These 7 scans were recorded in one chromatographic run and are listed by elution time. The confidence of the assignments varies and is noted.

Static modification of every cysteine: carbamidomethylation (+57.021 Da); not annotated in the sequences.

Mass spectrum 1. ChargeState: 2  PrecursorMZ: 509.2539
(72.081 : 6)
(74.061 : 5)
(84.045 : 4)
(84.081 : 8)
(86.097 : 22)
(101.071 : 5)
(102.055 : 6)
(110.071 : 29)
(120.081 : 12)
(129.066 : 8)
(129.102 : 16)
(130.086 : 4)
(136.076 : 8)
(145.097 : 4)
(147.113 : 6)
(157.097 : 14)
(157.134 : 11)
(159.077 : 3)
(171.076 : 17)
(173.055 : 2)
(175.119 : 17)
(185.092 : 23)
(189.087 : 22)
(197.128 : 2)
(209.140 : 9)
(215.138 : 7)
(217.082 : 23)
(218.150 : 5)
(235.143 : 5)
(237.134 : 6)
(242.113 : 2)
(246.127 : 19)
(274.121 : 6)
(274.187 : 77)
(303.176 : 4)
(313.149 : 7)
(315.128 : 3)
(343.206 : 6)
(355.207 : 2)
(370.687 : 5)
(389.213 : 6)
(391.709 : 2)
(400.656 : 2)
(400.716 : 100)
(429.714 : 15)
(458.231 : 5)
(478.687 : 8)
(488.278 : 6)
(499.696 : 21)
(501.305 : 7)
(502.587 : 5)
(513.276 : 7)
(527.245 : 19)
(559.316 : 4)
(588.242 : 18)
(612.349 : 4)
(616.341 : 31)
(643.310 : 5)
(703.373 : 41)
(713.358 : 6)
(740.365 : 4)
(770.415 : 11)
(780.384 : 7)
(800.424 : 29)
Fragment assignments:
mz,ion
72.081,imm(V)
74.061,a1
101.071,int. GA-CO
129.066,int. GA
157.097,int. PS-CO
175.119,y1
185.092,int. PS
189.087,a2
217.082,b2
242.113,int. PSG
274.187,y2
313.149,int. PSGA
389.213,y3
391.709,y8-H2O^2+
400.716,y8^2+
458.231,y9^2+
488.278,y4
527.245,int. PSGAVD
559.316,y5
616.341,y6
703.373,y7
800.424,y8
Call: TDPSGAVDVR selected as M+1, probability 0.99
Modifications: none
Elemental formula: C41H69N13O17
Theoretical neutral mass: 1015.4934 Da
Explained intensity: 56%
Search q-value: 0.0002
Protein's organism: Psylliodes chrysocephalus

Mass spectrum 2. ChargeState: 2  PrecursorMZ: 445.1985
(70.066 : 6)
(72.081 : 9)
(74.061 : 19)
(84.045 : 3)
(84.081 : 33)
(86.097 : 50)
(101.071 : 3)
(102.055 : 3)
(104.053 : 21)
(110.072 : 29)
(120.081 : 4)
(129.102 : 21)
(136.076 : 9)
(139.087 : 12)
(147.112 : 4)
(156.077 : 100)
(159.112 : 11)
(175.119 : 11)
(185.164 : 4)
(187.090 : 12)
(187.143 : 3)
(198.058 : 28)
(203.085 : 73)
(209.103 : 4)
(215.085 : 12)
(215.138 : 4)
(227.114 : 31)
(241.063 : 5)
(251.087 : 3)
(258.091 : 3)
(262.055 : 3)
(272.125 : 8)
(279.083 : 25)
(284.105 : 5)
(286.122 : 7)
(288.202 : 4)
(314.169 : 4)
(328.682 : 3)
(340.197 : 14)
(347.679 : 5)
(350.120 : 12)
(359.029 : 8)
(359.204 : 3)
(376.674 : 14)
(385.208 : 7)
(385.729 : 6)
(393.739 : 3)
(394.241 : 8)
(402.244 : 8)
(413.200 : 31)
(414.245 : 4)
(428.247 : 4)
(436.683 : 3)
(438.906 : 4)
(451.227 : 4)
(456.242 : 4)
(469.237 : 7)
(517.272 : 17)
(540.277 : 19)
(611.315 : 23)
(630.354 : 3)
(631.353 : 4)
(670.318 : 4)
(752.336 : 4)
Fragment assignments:
mz,ion
84.045,imm(E-H2O)
86.097,imm(L/I)
102.055,imm(E)
104.053,imm(M)
110.072,imm(H)
156.077,y1
209.103,y2-H2O
215.085,b2-CH4SO
227.114,y2
251.087,a2
272.125,int. AAE
279.083,b2
286.122,b3-CH4SO
314.169,int. AEL
340.197,y3
350.120,b3
385.208,int. AAEL
413.200,precursor-CH4SO^2+
436.683,precursor-NH3^2+
451.227,y4-H2O
469.237,y4
540.277,y5
611.315,y6
670.318,b7-CH4SO
Call: MM(ox)AAELAH, probability 0.55; or M(ox)MAAELAH, probability 0.40
The peaks do not settle the modification site.
Protein's organism: Psylliodes chrysocephalus

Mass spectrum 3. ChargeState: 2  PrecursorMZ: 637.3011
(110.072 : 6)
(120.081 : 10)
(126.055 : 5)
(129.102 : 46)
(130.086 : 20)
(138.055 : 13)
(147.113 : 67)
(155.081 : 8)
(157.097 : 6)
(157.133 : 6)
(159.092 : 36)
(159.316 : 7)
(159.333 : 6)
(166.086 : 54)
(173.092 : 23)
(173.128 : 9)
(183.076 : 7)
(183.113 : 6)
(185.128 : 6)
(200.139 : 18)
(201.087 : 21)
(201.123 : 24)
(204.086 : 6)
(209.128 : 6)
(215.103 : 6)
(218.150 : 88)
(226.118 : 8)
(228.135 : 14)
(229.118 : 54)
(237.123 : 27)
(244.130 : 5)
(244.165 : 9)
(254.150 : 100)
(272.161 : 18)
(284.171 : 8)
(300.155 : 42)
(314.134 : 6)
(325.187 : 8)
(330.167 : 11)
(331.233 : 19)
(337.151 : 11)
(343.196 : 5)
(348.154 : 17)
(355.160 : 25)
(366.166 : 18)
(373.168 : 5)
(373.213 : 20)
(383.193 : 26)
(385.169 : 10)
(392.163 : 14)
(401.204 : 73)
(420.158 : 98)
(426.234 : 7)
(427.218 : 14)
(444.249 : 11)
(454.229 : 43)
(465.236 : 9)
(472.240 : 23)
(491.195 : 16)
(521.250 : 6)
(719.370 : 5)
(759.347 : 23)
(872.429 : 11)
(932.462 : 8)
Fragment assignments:
mz,ion
110.072,imm(H)
129.102,y1-H2O
130.086,y1-NH3
147.113,y1
159.092,imm(W)
215.103,b2
284.171,y2
521.250,y8-NH3^2+
759.347,y6
872.429,y7
Call: VDWLTENMHK selected as M+1, probability 0.55; or other, probability 0.45

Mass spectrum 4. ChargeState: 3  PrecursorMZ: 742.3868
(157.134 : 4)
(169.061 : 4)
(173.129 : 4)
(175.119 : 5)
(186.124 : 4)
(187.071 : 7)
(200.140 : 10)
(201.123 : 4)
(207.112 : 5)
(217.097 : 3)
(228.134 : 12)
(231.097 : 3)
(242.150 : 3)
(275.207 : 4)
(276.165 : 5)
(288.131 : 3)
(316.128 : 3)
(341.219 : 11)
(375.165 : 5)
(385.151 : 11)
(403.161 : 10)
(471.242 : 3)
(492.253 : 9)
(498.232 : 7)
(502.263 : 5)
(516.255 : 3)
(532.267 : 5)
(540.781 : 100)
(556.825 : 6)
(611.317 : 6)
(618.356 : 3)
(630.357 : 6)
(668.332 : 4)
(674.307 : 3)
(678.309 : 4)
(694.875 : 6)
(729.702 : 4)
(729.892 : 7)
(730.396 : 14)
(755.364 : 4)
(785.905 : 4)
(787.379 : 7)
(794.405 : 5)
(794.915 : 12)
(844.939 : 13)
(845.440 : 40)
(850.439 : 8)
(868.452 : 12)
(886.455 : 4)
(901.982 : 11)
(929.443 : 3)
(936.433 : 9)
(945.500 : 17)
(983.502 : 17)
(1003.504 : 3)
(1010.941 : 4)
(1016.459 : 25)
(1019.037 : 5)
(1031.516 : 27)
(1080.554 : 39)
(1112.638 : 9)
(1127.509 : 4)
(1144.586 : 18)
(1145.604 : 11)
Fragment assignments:
mz,ion
173.129,int. SL-CO
175.119,y1
201.123,int. SL
492.253,y8^2+
498.232,b5
516.255,b10^2+
532.267,y9-NH3^2+
540.781,y9^2+
611.317,b6
668.332,b7
755.364,b8
787.379,y6
850.439,b9-H2O
868.452,b9
886.455,y7
983.502,y8
1031.516,b10
1080.554,y9
1144.586,b11
Call: TSTAHLGSLYIPPVNQQNQR selected as M+1, probability 0.99
Modifications: none
Elemental formula: C96H154N30O31
Theoretical neutral mass: 2223.1396 Da
Explained intensity: 45%
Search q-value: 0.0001
Protein's organism: Psylliodes chrysocephalus

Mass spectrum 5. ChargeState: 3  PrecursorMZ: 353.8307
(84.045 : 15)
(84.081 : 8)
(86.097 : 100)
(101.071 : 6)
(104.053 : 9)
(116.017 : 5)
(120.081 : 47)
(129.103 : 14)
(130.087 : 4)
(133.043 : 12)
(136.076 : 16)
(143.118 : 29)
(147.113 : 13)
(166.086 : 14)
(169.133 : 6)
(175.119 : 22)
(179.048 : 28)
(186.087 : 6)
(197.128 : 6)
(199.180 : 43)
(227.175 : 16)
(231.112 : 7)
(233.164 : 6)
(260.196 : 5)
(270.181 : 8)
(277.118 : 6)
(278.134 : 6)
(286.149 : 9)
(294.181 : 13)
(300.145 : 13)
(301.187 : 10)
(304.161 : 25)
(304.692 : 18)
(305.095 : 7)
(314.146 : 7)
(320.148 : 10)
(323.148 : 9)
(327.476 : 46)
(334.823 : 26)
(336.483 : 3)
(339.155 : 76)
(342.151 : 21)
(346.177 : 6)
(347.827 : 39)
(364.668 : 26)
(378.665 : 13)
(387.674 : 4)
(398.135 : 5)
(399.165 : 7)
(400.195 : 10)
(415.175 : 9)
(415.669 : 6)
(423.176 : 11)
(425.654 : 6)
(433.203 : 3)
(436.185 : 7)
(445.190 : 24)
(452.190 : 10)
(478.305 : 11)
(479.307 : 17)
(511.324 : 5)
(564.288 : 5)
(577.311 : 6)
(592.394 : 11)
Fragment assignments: none
Call: none found

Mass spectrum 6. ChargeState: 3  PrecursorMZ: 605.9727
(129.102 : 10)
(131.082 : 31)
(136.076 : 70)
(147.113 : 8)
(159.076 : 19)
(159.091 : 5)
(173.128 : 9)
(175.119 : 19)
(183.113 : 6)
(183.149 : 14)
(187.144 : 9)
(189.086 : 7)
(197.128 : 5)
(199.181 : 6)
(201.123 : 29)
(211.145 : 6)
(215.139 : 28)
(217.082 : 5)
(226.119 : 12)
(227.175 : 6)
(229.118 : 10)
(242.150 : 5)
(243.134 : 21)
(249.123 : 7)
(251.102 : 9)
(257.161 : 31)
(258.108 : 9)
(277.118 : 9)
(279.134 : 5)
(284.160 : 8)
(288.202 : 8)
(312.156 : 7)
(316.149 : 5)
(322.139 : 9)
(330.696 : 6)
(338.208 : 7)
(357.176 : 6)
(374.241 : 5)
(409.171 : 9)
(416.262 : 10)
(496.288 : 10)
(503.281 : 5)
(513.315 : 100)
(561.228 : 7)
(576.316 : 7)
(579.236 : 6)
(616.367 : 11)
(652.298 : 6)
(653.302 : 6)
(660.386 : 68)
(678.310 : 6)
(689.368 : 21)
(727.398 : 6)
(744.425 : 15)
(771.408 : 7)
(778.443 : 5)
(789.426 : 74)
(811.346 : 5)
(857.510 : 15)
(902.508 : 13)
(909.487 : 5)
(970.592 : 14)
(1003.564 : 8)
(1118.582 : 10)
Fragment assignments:
mz,ion
131.082,a2
136.076,imm(Y)
159.076,b2
173.128,int. TV-CO
175.119,y1
183.113,int. TV-H2O
187.144,int. TL-CO
189.086,int. ST
197.128,int. TL-H2O
201.123,int. TV
215.139,int. TL
217.082,int. DT
226.119,int. PQ
242.150,int. QI
243.134,int. LE
249.123,int. EF-CO
251.102,int. YS
257.161,y4^2+
277.118,int. EF
288.202,y2
316.149,int. TVD
322.139,b3
330.696,y5^2+
409.171,b4
416.262,y3
496.288,y4-NH3
513.315,y4
579.236,b6-H2O
660.386,y5
678.310,b7-H2O
771.408,y6-H2O
789.426,y6
811.346,b8
902.508,y7
1003.564,y8
1118.582,y9
Call: SAYSSTVDTLEFPQIR selected as M+2, probability 0.99
Modifications: none
Elemental formula: C80H124N20O28
Theoretical neutral mass: 1812.8894 Da
Explained intensity: 75%
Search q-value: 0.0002
Protein's organism: Psylliodes chrysocephalus

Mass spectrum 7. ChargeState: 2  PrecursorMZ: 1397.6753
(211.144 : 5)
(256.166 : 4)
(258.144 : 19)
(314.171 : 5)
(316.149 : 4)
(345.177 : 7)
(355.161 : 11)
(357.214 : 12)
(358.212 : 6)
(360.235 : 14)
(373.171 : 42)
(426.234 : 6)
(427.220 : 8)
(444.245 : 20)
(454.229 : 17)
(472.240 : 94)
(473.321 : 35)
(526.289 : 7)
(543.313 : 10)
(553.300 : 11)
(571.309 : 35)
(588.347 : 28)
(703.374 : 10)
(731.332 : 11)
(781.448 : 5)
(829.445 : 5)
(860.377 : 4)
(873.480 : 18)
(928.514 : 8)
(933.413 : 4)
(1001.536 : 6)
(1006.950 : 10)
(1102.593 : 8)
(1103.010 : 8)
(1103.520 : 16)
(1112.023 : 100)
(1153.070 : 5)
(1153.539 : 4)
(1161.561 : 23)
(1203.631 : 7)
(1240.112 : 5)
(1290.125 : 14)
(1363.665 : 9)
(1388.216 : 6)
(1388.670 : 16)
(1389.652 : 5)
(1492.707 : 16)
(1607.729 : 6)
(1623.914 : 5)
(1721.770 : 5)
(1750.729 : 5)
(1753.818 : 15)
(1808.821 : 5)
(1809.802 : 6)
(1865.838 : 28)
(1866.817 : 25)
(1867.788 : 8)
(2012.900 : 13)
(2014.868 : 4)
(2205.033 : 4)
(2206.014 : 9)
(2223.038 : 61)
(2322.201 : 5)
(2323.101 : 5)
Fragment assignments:
mz,ion
211.144,int. PL
256.166,int. GVV
258.144,int. TGV
316.149,b3
345.177,a4
355.161,b4-H2O
357.214,int. TGVV
358.212,int. PLF
360.235,y3
373.171,b4
444.245,a5
454.229,b5-H2O
472.240,b5
473.321,y4
543.313,a6
553.300,b6-H2O
571.309,b6
588.347,y5
703.374,y6
781.448,b8
873.480,y8
928.514,b9
933.413,y17^2+
1001.536,y9
1006.950,y18^2+
1102.593,y10
1103.010,y20-H2O^2+
1103.520,y20-NH3^2+
1112.023,y20^2+
1161.561,y21^2+
1203.631,y11
1290.125,y24^2+
1363.665,y12
1388.670,precursor-NH3^2+
1492.707,y13
1607.729,y14
1721.770,y15
1808.821,y16
1865.838,y17
2012.900,y18
2205.033,y20-H2O
2206.014,b21
2223.038,y20
Call: VDTGVVPLFGSNDECTTQGLDDLGKR selected as M+1, probability 0.99
Modifications: only the fixed ones
Elemental formula: C117H189N33O44S
Theoretical neutral mass: 2792.3287 Da
Explained intensity: 84%
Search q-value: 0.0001
Protein's organism: Psylliodes chrysocephalus

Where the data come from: Sampled organism(s): Psylliodes chrysocephalus. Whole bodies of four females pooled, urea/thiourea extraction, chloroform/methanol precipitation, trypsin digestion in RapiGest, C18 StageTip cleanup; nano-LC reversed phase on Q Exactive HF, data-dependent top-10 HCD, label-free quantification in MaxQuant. Peptides were produced with trypsin as the protease. The fragmentation method was HCD.